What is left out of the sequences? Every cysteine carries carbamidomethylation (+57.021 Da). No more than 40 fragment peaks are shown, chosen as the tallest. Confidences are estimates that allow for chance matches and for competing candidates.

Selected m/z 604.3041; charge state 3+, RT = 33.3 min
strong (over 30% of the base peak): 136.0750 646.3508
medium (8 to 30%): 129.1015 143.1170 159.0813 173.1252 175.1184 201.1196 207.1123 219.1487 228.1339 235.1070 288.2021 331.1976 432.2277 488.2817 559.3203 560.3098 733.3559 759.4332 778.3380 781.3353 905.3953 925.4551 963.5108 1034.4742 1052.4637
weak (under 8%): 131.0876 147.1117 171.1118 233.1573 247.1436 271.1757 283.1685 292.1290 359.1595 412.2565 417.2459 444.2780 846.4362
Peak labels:
  175.1184 y1
  288.2021 y2
  417.2459 y3
  488.2817 y4
  559.3203 y5
  646.3508 y6
  759.4332 y7
  247.1436 b2
  733.3559 b6
  905.3953 b8
  1052.4637 b9
  271.1757 y2-NH3
  219.1487 a2
ID: VFDKDQDGFISAAELR 0.99
Error: +0.4 ppm
Intensity explained: 48%
Bonds covered: 10 of 15
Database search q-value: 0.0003
Stretches of unproven order: V1-F2, D3-Q6, D7-G8

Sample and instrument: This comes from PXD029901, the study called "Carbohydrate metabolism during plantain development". The sample under study is from Musa AAB Group. Cleavage enzyme: trypsin. The peptides were measured on Q Exactive.